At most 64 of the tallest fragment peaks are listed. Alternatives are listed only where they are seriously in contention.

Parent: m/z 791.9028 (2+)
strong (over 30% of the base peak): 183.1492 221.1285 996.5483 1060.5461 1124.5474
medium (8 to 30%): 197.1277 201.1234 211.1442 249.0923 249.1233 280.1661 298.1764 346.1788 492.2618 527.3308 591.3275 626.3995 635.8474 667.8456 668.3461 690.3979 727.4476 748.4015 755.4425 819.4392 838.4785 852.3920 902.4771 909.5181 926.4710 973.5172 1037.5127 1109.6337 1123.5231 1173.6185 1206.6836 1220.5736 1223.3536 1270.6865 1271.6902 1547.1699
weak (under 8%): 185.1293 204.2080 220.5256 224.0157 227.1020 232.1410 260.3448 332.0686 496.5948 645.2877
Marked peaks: a2 at 221.13 | y2 at 232.14 | b2 at 249.12 | int PIS-H2O at 280.17 | int PIS at 298.18 | b3 at 346.18 | y4 at 492.26 | y5-CH4SO at 527.33 | y5 at 591.33 | y6-CH4SO at 626.40 | y12-CH4SO(2+) at 635.85 | y12(2+) at 667.85 | y12(2+)+i at 668.35 | y6 at 690.40 | y7-CH4SO at 755.44 | y7 at 819.44 | y8-CH4SO at 902.48 | y9-CH4SO at 973.52 | y9 at 1037.51 | y10-CH4SO at 1060.55 | y10 at 1124.55 | y12-CH4SO at 1270.69 | y12-CH4SO+i at 1271.69
Leading candidate: TFPISAM(+15.99)EVVLM(+15.99)GR
Estimated probability: 99%
Alternatives: none
Error: +1.0 ppm; Explained intensity: 49%; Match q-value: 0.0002; Protein: ABC transporter, ATP-binding protein (CT2105, Q8KAQ1); Location: 88-101; Species: Chlorobaculum tepidum; Precursor neutral mass: 1581.791 Da

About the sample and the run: The specimen is from Chlorobaculum tepidum TLS. Sample details: material: extracellular sulfur globules; time: 40 hours post incubation. Enzyme used for proteolysis: trypsin. Fragmentation: HCD.